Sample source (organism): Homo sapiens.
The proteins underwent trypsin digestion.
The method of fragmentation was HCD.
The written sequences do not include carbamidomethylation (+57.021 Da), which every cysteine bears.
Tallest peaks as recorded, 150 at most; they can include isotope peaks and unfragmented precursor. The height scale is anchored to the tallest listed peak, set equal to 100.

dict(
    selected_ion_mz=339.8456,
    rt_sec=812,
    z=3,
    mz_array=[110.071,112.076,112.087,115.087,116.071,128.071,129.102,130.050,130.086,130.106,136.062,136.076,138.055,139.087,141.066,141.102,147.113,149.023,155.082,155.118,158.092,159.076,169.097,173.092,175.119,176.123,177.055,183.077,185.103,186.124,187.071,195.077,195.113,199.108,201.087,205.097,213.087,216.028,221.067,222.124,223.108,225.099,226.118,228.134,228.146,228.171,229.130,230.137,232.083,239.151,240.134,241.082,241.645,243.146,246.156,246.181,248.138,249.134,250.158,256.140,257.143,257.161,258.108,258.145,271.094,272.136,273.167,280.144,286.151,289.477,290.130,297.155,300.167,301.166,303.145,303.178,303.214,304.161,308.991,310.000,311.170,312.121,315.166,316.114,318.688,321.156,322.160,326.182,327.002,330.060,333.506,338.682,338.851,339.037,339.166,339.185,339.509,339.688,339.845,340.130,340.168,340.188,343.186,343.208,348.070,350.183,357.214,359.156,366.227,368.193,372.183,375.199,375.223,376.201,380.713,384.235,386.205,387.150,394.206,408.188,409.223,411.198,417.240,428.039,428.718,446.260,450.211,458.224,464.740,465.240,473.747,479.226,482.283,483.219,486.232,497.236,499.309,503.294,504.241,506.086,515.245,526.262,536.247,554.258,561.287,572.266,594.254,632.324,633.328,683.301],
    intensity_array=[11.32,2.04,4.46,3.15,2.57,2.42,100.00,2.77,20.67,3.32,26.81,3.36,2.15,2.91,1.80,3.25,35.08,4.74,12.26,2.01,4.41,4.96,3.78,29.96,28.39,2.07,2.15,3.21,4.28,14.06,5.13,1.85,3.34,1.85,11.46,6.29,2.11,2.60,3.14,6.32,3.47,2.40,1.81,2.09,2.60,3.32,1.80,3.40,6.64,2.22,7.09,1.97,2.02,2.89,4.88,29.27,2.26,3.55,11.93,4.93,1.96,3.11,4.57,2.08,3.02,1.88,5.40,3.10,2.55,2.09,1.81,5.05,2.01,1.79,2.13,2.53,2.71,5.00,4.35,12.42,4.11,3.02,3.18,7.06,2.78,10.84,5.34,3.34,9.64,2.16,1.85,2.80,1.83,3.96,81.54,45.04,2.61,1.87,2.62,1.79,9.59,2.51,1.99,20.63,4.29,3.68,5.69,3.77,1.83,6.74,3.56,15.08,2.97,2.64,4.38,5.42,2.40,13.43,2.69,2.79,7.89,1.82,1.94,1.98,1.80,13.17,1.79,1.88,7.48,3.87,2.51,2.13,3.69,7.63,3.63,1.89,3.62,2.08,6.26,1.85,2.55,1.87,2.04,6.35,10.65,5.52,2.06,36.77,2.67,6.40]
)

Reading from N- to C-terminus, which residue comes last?
K (lysine).

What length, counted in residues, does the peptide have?
Peptide length = 10 residues.

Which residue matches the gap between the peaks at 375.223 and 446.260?
With a residue mass of 71.037, alanine (A) matches the gap of 71.037.

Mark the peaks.
mz,ion
147.113,y(1)
246.181,y(2)
375.223,y(3)
446.260,y(4)
561.287,y(5)
632.324,y(6)
380.713,y(7)^2
409.223,y(8)^2
473.747,y(9)^2
201.087,b(2)
258.108,b(3)
386.205,b(4)
572.266,b(6)
129.102,y(1)-18
130.086,y(1)-17
228.171,y(2)-18
357.214,y(3)-18
464.740,y(9)-18^2
183.077,b(2)-18
368.193,b(4)-18
554.258,b(6)-18
173.092,a(2)
339.845,p^3
257.161,GKA internal
297.155,EGK-18 internal
315.166,EGK internal
316.114,DAE internal
387.150,ADAE internal
130.106,y(1)-18 isotope
465.240,y(9)-18^2 isotope
633.328,y(6) isotope

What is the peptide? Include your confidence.
AEGKADAEVK
Est. probability: 99%

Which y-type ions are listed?
y1, y2, y3, y4, y5, y6, y7, y8 and y9.

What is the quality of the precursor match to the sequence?
The error is +1.1 ppm relative to the theoretical m/z of 339.8452.